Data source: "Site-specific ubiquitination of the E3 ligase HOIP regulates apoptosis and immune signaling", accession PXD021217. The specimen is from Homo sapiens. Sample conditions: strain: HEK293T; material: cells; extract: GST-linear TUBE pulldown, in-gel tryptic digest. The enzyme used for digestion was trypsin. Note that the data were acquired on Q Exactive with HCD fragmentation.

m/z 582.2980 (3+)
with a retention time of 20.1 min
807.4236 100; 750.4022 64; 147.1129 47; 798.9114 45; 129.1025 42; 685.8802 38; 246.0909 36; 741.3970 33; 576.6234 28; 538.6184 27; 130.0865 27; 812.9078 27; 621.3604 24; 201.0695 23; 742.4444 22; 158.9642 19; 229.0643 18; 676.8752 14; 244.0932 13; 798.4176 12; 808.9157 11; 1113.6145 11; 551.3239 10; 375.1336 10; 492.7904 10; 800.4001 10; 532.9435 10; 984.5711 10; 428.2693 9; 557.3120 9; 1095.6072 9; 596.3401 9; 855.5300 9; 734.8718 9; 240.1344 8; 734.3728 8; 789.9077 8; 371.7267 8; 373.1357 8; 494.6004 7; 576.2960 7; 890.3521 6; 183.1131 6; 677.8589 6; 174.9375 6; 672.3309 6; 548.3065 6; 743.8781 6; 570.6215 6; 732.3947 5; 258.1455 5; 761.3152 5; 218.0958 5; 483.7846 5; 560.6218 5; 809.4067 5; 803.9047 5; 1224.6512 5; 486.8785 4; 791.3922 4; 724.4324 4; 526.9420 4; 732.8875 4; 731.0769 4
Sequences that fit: unidentified